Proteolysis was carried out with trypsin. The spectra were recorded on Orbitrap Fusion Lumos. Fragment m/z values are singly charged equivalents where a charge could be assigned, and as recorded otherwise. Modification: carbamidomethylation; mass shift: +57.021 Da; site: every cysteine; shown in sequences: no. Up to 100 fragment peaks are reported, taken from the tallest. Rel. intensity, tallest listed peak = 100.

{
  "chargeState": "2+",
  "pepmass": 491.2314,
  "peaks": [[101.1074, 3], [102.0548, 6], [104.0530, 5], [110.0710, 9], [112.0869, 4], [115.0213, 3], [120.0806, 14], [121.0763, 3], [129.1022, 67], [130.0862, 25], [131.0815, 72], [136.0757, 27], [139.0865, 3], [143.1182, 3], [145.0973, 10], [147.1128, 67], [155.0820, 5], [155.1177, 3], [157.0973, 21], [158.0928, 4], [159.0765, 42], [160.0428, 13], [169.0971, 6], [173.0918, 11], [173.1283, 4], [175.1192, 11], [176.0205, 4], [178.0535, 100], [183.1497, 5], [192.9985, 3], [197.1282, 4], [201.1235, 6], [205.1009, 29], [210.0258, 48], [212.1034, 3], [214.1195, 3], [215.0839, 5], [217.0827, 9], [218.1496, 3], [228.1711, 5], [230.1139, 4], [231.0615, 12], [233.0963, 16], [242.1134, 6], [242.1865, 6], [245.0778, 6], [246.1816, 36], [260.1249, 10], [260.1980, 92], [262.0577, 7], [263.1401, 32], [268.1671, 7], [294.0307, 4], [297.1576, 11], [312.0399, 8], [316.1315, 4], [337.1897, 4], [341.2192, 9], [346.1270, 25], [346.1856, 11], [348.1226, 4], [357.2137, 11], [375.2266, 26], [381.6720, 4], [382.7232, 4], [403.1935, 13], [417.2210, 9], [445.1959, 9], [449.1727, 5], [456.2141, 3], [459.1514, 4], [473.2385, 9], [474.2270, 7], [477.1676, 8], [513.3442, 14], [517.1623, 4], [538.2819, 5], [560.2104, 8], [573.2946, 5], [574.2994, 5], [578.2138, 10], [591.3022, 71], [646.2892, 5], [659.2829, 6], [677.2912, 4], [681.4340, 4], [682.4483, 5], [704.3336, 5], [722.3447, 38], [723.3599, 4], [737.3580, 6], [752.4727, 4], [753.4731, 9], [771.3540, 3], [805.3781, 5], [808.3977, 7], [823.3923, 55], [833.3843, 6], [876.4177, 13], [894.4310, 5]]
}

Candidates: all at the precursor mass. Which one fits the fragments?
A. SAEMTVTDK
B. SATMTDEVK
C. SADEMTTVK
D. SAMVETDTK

Option B. The b and y ion matches total 4 for A, 9 for B, 5 for C and 4 for D.

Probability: 0.99
Fragment ions:
m/z 101.1074: immonium K
m/z 102.0548: immonium E
m/z 104.0530: immonium M
m/z 129.1022: y1-H2O+
m/z 130.0862: y1-NH3+
m/z 131.0815: a2+
m/z 147.1128: y1+
m/z 159.0765: b2+
m/z 228.1711: y2-H2O+
m/z 242.1134: b3-H2O+
m/z 246.1816: y2+
m/z 260.1249: b3+
m/z 346.1270: int TDE
m/z 348.1226: int MTD
m/z 357.2137: y3-H2O+
m/z 375.2266: y3+
m/z 403.1935: y7-H2O++
m/z 445.1959: int TDEV
m/z 449.1727: int TMTD
m/z 477.1676: int MTDE
m/z 573.2946: y5-H2O+
m/z 591.3022: y5+
m/z 704.3336: y6-H2O+
m/z 722.3447: y6+
m/z 805.3781: y7-H2O+
m/z 823.3923: y7+
m/z 876.4177: y8-H2O+
m/z 894.4310: y8+